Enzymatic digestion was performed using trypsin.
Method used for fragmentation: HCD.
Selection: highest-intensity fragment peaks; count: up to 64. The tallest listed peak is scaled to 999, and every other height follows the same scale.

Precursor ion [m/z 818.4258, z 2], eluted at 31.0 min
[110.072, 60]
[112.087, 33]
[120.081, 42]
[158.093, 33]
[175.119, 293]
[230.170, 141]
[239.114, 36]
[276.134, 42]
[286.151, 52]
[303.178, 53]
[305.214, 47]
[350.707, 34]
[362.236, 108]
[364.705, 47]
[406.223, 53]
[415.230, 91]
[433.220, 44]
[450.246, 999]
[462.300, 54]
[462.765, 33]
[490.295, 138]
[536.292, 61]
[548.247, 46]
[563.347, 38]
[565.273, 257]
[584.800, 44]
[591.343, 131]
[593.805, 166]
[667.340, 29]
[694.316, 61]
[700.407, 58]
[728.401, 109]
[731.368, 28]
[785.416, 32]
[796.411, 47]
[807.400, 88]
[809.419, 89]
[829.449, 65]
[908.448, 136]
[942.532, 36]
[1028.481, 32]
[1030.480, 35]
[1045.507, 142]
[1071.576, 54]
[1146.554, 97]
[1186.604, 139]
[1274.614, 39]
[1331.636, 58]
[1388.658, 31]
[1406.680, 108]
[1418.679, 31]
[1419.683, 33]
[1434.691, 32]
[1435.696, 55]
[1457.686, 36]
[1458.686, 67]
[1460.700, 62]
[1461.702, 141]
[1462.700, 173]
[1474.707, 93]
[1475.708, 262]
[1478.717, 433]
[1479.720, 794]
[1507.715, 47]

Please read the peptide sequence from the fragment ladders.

Precursor at m/z 818.4258 and 2+, hence neutral mass 1634.837 Da.

From the C-terminus, the y series, with water plus one proton (19.018) as its origin:
y1 175.119: +156.101 = R
y2 303.178: +128.059 = Q
y3 450.246: +147.068 = F
y4 565.273: +115.027 = D
y5 694.316: +129.043 = E
y6 807.400: +113.084 = L/I
y7 908.448: +101.048 = T
y8 1045.507: +137.059 = H
y9 1146.554: +101.047 = T
y10 1274.614: +128.060 = Q
Intact peptide (MH+) less the final y ion: 361.23 = G with the terminal +304.21

Series: b; read from: N-terminus; start: a proton (1.007):
b1 362.236: +361.229 = G with the terminal +304.21
b2 490.295: +128.059 = Q
b3 591.343: +101.048 = T
b4 728.401: +137.058 = H
b5 829.449: +101.048 = T
b6 942.532: +113.083 = L/I
b7 1071.576: +129.044 = E
b8 1186.604: +115.028 = D
Difference between MH+ less water and the last b ion: 431.23 = a gap, not read here

The matching sequence is (tmtpro)-GQTHTLEDFQR, which has a calculated mass of 1634.834 Da. The masses do not tell L from I, so that choice is not read from the ladders.

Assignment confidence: near certain, 99%
Peaks accounted for:
175.119 y1+
303.178 y2+
450.246 y3+
565.273 y4+
694.316 y5+
807.400 y6+
908.448 y7+
1045.507 y8+
1146.554 y9+
1274.614 y10+
362.236 b1+
490.295 b2+
591.343 b3+
728.401 b4+
829.449 b5+
415.230 b5++
942.532 b6+
1071.576 b7+
536.292 b7++
1186.604 b8+
593.805 b8++
667.340 b9++
731.368 b10++
158.093 y1-NH3+
286.151 y2-NH3+
433.220 y3-NH3+
548.247 y4-NH3+
1028.481 y8-NH3+
406.223 b5-H2O++
462.765 b6-H2O++
584.800 b8-H2O++
462.300 a2+
563.347 a3+
700.407 a4+
809.419 prec-H2O++
239.114 internal TH
276.134 internal FQ
110.072 immonium H
112.087 immonium R-NH3
120.081 immonium F
305.214 cleaved tag